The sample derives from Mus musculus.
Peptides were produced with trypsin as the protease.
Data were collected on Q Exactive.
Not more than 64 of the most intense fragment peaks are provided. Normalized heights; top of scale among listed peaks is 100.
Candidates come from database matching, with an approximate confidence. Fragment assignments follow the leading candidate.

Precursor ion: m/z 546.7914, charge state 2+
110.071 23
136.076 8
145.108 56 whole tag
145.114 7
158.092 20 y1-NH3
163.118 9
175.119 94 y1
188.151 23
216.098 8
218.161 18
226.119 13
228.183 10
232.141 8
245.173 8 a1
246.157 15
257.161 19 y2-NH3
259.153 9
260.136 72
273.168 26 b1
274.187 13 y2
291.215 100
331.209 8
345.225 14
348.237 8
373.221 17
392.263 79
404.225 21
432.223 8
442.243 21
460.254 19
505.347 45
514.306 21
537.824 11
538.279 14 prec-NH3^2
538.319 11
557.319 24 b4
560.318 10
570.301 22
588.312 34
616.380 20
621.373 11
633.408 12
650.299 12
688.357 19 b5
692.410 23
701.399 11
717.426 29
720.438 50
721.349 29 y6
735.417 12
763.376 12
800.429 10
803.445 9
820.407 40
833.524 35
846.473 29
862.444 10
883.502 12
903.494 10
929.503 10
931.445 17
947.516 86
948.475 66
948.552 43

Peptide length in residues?
Number of residues: 8.

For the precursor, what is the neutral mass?
Subtract 1.00728 from the m/z and multiply the result by 2: 1091.568 Da.

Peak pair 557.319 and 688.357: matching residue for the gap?
Gap of 131.038 observed, consistent with residue mass 131.040 for methionine (M).

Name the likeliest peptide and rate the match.
(itraq4)-QVANMMVR - 99%

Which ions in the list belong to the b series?
b1, b4 and b5.

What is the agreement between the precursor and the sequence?
The m/z calculates to 546.7924, so the error is -1.7 ppm.